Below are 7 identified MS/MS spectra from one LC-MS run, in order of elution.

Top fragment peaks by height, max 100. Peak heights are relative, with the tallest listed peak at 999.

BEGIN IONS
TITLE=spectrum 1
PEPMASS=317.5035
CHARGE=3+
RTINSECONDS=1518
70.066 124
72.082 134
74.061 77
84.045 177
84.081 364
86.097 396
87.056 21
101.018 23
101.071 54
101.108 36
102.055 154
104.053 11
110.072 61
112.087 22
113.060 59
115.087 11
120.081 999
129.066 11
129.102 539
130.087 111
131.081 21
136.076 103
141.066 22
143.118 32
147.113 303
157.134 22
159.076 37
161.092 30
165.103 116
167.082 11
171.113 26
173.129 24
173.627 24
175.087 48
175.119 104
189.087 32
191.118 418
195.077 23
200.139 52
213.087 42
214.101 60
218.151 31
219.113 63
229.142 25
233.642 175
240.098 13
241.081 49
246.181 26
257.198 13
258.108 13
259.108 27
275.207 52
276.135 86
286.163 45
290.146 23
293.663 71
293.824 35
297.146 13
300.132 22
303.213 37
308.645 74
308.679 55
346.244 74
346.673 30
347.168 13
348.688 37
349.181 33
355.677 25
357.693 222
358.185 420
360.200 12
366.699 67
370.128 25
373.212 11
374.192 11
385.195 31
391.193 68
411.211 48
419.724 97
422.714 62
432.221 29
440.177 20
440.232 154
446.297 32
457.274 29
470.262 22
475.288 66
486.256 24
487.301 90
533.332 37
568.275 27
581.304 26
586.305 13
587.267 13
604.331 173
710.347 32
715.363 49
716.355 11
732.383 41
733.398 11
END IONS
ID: AFQEEAKK
ID confidence: confident
Formula: C42H67N11O14
Monoisotopic mass: 949.4869 Da
Precursor mass error: +1.9 ppm
Residues the ladder does not order: none
Assigned peaks: 74.061 = y1^2; 84.045 = imm E-H2O; 84.081 = imm K-NH3; 101.071 = imm Q; 101.108 = imm K; 102.055 = imm E; 120.081 = imm F; 129.102 = y1-H2O; 130.087 = y1-NH3; 147.113 = y1; 173.627 = y3^2; 191.118 = a2; 200.139 = internal-AK; 219.113 = b2; 229.142 = y4-H2O^2; 240.098 = internal-QE-H2O; 257.198 = y2-H2O; 258.108 = internal-QE; 275.207 = y2; 276.135 = internal-FQ; 293.663 = y5-H2O^2; 293.824 = y7^3; 346.244 = y3; 347.168 = b3; 357.693 = y6-H2O^2; 358.185 = y6-NH3^2; 366.699 = y6^2; 440.232 = y7^2; 457.274 = y4-H2O; 475.288 = y4; 604.331 = y5; 715.363 = y6-NH3; 732.383 = y6

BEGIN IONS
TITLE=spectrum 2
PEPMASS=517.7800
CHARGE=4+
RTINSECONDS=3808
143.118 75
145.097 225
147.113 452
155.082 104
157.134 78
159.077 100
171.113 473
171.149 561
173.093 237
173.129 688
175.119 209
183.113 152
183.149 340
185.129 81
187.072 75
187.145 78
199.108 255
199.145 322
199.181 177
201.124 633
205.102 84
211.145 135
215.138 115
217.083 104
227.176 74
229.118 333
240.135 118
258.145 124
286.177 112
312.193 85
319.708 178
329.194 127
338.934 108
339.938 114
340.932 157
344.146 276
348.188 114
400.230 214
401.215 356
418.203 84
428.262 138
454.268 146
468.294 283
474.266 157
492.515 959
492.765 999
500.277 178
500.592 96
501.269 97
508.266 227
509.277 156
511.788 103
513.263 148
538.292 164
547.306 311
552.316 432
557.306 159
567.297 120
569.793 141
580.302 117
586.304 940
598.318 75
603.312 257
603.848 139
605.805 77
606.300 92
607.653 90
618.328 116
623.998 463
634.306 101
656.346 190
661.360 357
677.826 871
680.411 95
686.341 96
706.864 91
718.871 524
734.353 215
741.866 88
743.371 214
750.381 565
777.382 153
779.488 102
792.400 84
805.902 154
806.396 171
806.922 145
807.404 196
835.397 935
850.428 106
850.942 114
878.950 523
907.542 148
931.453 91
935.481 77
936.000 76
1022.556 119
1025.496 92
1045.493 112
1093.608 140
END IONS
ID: TPLGSISAENQRPREDAVK
ID confidence: fairly confident
Formula: C86H146N28O31
Monoisotopic mass: 2067.0709 Da
Precursor mass error: +9.7 ppm
Residues the ladder does not order: A8-V18
Assigned peaks: 147.113 = y1; 171.113 = a2; 199.108 = b2; 240.135 = internal-LGS-H2O; 258.145 = internal-LGS; 312.193 = b3; 492.515 = y18^4; 492.765 = y18^4 13C; 500.592 = y13^3; 513.263 = prec-H2O^4; 538.292 = y14^3; 567.297 = y15^3; 586.304 = y16^3; 598.318 = y10-NH3^2; 623.998 = y17^3; 656.346 = y18^3; 706.864 = y12^2; 741.866 = y13-NH3^2; 750.381 = y13^2; 806.922 = y14^2; 850.428 = y15^2; 878.950 = y16^2; 935.481 = y17^2

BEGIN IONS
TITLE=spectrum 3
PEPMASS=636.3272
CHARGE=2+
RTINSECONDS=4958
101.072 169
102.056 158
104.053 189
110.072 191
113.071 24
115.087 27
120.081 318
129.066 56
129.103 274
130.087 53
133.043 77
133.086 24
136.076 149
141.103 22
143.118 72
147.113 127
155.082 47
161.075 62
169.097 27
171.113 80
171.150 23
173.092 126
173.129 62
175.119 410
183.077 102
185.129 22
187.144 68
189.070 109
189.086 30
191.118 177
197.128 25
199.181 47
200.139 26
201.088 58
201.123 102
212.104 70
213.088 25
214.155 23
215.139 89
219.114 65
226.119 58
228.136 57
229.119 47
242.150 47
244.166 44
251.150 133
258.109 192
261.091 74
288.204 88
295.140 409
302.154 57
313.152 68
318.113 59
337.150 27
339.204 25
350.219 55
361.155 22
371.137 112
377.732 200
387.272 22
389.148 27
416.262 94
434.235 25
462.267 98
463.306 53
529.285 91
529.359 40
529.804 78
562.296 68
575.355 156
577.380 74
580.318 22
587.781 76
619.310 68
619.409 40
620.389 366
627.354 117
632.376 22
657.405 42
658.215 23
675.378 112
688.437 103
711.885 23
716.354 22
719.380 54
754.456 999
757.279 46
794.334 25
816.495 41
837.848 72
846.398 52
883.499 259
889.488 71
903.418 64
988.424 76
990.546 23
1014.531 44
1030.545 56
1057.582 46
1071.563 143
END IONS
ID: EAGMQ[Deamidated]PQLQIR
ID confidence: confident
Formula: C53H90N16O18S
Monoisotopic mass: 1270.6340 Da
Precursor mass error: +4.6 ppm
Residues the ladder does not order: E1-A2, Q7-L8
Assigned peaks: 101.072 = imm Q; 102.056 = a1; 104.053 = imm M; 173.092 = a2; 175.119 = y1; 183.077 = b2-H2O; 201.088 = b2; 258.109 = b3; 288.204 = y2; 318.113 = internal-GMQ[Deamidated]; 339.204 = internal-PQL; 361.155 = a4; 371.137 = b4-H2O; 377.732 = y6^2; 389.148 = b4; 416.262 = y3; 657.405 = y5; 754.456 = y6; 883.499 = y7; 1014.531 = y8; 1071.563 = y9

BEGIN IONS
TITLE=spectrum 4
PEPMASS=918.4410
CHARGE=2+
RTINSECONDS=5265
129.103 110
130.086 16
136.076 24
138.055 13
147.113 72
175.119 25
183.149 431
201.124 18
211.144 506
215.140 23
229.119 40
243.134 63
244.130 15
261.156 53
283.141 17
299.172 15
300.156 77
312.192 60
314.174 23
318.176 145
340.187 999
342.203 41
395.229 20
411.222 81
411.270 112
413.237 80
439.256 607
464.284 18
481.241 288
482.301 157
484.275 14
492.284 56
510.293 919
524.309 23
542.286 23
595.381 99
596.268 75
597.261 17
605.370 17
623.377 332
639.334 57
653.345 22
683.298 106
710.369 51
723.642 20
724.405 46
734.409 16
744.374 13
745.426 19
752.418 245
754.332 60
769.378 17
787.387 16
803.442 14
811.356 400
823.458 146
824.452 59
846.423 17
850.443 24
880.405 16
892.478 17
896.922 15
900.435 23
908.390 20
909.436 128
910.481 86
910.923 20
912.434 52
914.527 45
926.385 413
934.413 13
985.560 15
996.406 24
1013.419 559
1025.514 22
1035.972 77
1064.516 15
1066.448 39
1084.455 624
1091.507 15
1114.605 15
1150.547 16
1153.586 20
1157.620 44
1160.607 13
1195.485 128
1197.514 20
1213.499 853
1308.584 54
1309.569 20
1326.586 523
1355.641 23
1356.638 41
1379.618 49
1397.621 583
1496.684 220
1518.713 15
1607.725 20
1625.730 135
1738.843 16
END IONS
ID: PLEVAIEASN[Deamidated]GASDYGNK
ID confidence: confident
Formula: C78H122N20O31
Monoisotopic mass: 1834.8585 Da
Precursor mass error: +4.9 ppm
Residues the ladder does not order: P1-L2
Assigned peaks: 129.103 = y1-H2O; 130.086 = y1-NH3; 136.076 = imm Y; 147.113 = y1; 183.149 = a2; 201.124 = internal-EV-CO; 211.144 = b2; 215.140 = internal-LE-CO; 229.119 = internal-EV; 243.134 = internal-LE; 244.130 = y2-NH3; 261.156 = y2; 300.156 = internal-EVA; 312.192 = a3; 318.176 = y3; 340.187 = b3; 342.203 = internal-LEV; 413.237 = internal-LEVA; 439.256 = b4; 481.241 = y4; 482.301 = a5; 492.284 = b5-H2O; 510.293 = b5; 595.381 = a6; 596.268 = y5; 605.370 = b6-H2O; 623.377 = b6; 683.298 = y6; 734.409 = b7-H2O; 752.418 = b7; 754.332 = y7; 811.356 = y8; 823.458 = b8; 892.478 = b9-H2O; 909.436 = prec-H2O^2; 910.481 = b9; 926.385 = y9; 1013.419 = y10; 1025.514 = b10; 1066.448 = y11-H2O; 1084.455 = y11; 1195.485 = y12-H2O; 1213.499 = y12; 1326.586 = y13; 1355.641 = b14; 1379.618 = y14-H2O; 1397.621 = y14; 1496.684 = y15; 1607.725 = y16-H2O; 1625.730 = y16

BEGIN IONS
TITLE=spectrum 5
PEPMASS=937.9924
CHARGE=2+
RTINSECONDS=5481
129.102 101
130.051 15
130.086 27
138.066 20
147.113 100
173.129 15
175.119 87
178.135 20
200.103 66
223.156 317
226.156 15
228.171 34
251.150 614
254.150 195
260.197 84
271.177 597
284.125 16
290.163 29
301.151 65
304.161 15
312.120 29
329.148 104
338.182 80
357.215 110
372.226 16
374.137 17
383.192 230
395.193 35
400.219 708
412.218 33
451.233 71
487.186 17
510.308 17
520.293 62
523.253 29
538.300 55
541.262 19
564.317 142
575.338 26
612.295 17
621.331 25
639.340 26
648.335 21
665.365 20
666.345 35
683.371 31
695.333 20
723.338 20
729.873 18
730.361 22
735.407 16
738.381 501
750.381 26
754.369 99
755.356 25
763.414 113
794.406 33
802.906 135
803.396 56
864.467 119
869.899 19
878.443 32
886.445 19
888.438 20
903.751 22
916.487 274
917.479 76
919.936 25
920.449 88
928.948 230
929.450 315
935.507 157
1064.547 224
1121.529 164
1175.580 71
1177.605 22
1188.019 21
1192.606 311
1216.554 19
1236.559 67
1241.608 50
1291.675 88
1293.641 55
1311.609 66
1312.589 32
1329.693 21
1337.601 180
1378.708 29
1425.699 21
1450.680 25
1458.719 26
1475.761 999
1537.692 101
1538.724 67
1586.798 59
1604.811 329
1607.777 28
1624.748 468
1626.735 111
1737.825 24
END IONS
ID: [Carbamyl]-VKEPSVQEATSTSDILK
ID confidence: confident
Formula: C79H135N21O31
Monoisotopic mass: 1873.9633 Da
Precursor mass error: +3.7 ppm
Residues the ladder does not order: V1-K2, S11-T12, S13-I15
Assigned peaks: 129.102 = y1-H2O; 130.086 = y1-NH3; 147.113 = y1; 254.150 = b2-NH3; 260.197 = y2; 271.177 = b2; 329.148 = internal-QEA; 372.226 = a3; 383.192 = b3-NH3; 400.219 = b3; 412.218 = internal-PSVQ; 541.262 = internal-PSVQE; 575.338 = y5; 612.295 = internal-PSVQEA; 665.365 = b6-H2O; 666.345 = b6-NH3; 683.371 = b6; 729.873 = y14-NH3^2; 738.381 = y14^2; 763.414 = y7; 794.406 = b7-NH3; 802.906 = y15^2; 864.467 = y8; 935.507 = y9; 1064.547 = y10; 1175.580 = y11-NH3; 1192.606 = y11; 1291.675 = y12; 1378.708 = y13; 1475.761 = y14; 1586.798 = y15-H2O; 1604.811 = y15

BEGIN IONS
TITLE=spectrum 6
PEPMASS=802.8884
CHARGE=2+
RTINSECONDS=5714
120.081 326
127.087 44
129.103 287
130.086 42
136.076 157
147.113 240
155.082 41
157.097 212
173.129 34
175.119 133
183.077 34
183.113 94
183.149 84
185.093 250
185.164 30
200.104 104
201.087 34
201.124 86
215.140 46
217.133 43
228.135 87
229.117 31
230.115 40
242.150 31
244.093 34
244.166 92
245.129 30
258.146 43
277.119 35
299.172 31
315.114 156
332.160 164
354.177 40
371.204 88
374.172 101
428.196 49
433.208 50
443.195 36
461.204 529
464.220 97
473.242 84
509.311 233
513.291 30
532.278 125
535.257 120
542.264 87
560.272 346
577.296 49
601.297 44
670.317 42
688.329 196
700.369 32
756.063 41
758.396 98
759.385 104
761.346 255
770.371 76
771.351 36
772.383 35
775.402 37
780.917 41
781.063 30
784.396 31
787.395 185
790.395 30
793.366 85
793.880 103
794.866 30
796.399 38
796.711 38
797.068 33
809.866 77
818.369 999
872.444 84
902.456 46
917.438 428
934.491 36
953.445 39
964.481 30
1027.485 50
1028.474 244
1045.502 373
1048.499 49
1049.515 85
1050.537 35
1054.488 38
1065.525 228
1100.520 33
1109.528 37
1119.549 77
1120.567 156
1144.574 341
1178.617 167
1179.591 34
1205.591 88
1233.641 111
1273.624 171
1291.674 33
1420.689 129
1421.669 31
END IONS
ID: SPFEVQVGPEAGMQ[Deamidated]K
ID confidence: confident
Formula: C70H109N17O24S
Monoisotopic mass: 1603.7552 Da
Precursor mass error: +4.4 ppm
Residues the ladder does not order: S1-P2, P9-E10, G12-Q14
Assigned peaks: 120.081 = imm F; 127.087 = internal-GP-CO; 129.103 = y1-H2O; 130.086 = y1-NH3; 147.113 = y1; 155.082 = internal-GP; 157.097 = a2; 183.077 = internal-EA-H2O; 185.093 = b2; 201.087 = internal-EA; 201.124 = internal-EV-CO; 217.133 = internal-PF-CO; 228.135 = internal-VQ; 229.117 = internal-EV; 245.129 = internal-PF; 258.146 = y2-H2O; 277.119 = internal-FE; 332.160 = b3; 374.172 = internal-PFE; 433.208 = a4; 443.195 = b4-H2O; 461.204 = b4; 464.220 = y4; 473.242 = internal-PFEV; 532.278 = a5; 535.257 = y5; 542.264 = b5-H2O; 560.272 = b5; 601.297 = internal-PFEVQ; 670.317 = b6-H2O; 688.329 = b6; 700.369 = internal-PFEVQV; 761.346 = y7; 770.371 = b7-NH3; 787.395 = b7; 793.880 = prec-H2O^2; 818.369 = y8; 917.438 = y9; 1027.485 = y10-H2O; 1028.474 = y10-NH3; 1045.502 = y10; 1144.574 = y11; 1273.624 = y12; 1420.689 = y13

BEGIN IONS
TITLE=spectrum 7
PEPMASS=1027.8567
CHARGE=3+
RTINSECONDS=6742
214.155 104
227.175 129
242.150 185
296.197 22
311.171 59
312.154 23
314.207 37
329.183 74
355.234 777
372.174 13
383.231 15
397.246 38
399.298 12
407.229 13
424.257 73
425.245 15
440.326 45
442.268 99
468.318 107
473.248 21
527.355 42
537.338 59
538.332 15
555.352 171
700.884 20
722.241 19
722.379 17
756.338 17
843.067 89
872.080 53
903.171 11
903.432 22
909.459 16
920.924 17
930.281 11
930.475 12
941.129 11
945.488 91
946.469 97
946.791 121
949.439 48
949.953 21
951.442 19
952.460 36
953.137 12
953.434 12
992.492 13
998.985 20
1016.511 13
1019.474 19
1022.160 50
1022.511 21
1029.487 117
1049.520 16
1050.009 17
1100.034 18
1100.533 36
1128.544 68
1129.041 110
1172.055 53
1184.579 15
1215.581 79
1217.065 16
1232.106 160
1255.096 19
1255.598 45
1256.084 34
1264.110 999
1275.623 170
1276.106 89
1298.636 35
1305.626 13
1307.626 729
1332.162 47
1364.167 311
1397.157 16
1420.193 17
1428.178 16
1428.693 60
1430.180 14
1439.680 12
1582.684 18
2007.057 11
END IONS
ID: LLQISPSSGTTVTSVVGFSC[Carbamidomethyl]DGM[Oxidation]RPEAIR
ID confidence: fairly confident
Formula: C130H217N37O45S2
Monoisotopic mass: 3080.5271 Da
Precursor mass error: +6.9 ppm
Residues the ladder does not order: T13-V16, G17-D21, G22-R29
Assigned peaks: 214.155 = internal-LQ-CO; 227.175 = b2; 242.150 = internal-LQ; 311.171 = internal-QIS-H2O; 329.183 = internal-QIS; 355.234 = b3; 440.326 = a4; 442.268 = internal-LQIS; 468.318 = b4; 473.248 = y8^2; 527.355 = a5; 537.338 = b5-H2O; 538.332 = b5-NH3; 555.352 = b5; 756.338 = y13^2; 945.488 = y8; 949.439 = y17^2; 952.460 = y27^3; 998.985 = y18^2; 1022.160 = prec-NH3^3; 1049.520 = y19^2; 1100.034 = y20^2; 1100.533 = y20^2 13C; 1128.544 = y21^2; 1129.041 = y21^2 13C; 1172.055 = y22^2; 1215.581 = y23^2; 1232.106 = y24-CH4SO^2; 1255.096 = y24-H2O^2; 1255.598 = y24-NH3^2; 1264.110 = y24^2; 1275.623 = y25-CH4SO^2; 1298.636 = y25-H2O^2; 1307.626 = y25^2; 1332.162 = y26-CH4SO^2; 1364.167 = y26^2; 1428.178 = y27^2

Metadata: Source species: Homo sapiens. For these spectra the fragmentation method was HCD.